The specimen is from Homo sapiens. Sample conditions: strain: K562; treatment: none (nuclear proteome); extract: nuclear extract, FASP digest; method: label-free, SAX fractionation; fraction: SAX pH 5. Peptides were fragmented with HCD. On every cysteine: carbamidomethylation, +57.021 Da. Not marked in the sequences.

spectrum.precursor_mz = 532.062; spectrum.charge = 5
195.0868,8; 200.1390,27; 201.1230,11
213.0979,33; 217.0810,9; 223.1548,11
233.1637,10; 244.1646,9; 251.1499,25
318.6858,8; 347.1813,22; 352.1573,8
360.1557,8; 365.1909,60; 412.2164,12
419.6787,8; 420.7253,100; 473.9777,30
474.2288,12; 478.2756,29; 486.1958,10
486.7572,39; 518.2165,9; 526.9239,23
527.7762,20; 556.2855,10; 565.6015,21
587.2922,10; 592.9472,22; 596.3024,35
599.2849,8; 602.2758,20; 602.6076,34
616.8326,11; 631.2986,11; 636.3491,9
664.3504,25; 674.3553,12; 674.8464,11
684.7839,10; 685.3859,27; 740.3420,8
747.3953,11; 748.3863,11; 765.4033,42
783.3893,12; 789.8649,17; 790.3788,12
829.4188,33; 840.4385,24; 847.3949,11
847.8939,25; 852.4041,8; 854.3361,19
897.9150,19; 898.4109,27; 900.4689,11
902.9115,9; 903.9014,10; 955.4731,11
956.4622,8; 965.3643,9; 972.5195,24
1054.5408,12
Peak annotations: y7++ (420.7253), b3 (365.1909), b6 (765.4033), y10++ (596.3024), y2 (213.0979), b4 (478.2756), a2 (200.1390), y16++ isotope (898.4109), b5 (664.3504), IH internal (251.1499), y7 (840.4385), y14+++ (526.9239), b3-H2O (347.1813), y9++ (527.7762), y16++ (897.9150), y7-NH3++ (412.2164), y9 (1054.5408), IH-CO internal (223.1548), y15++ (847.3949), b6-H2O (747.3953), y8 (955.4731), y17+++ (631.2986), y10-H2O++ (587.2922), y5 (556.2855), TD internal (217.0810), y2-H2O (195.0868)
ID: NIHLWTPTDGGSWHVDQRPFVGH, almost certain
Modified residues: none | Theoretical neutral mass: 2655.2731 Da | Cleavages seen: 13 of 22 | Protein: Glutamate-rich WD repeat-containing protein 1 (GRWD1, Q9BQ67) | Location: 238-260 | Protein's organism: Homo sapiens | Precursor neutral mass: 2655.274 Da